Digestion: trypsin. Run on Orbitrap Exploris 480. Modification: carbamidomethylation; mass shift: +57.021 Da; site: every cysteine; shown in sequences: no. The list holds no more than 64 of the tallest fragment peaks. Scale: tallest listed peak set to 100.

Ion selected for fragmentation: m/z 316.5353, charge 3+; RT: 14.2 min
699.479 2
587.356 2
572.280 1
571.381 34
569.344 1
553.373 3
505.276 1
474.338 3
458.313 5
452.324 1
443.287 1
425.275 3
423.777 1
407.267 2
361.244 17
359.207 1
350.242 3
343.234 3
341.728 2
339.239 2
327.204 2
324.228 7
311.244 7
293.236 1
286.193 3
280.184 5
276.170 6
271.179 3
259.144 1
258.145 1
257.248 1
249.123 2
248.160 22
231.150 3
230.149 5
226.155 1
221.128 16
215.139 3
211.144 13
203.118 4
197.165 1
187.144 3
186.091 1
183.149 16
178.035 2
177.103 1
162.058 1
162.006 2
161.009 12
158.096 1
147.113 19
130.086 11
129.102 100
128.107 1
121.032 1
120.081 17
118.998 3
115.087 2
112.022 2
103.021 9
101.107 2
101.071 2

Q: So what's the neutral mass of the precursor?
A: In daltons, 946.584, from (m/z − 1.00728) × 3.

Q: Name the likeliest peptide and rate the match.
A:
* TFKPILTK (confidence 0.99)

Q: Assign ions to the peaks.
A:
- 101.107: imm. K
- 120.081: imm. F
- 129.102: y1-H2O
- 130.086: y1-NH3
- 147.113: y1
- 183.149: internal PI-CO
- 187.144: internal LT-CO
- 211.144: internal PI
- 215.139: internal LT
- 221.128: a2
- 226.155: internal KP
- 230.149: y2-H2O
- 248.160: y2
- 249.123: b2
- 276.170: internal FK
- 286.193: y5++
- 324.228: internal PIL
- 339.239: internal KPI
- 341.728: y6-NH3++
- 343.234: y3-H2O
- 350.242: y6++
- 359.207: b3-H2O
- 361.244: y3
- 423.777: y7++
- 425.275: internal PILT
- 452.324: internal KPIL
- 553.373: y5-H2O
- 569.344: b5-H2O
- 571.381: y5
- 587.356: b5
- 699.479: y6

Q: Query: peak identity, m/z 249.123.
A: m/z 249.123 is labelled b2, which refers to the first 2 residues (TF), charge 1+.

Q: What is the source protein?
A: DNA replication licensing factor MCM6 (MCM6, P53091), residues 760 to 767.

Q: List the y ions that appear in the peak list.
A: y1, y2, y3, y5, y6 and y7.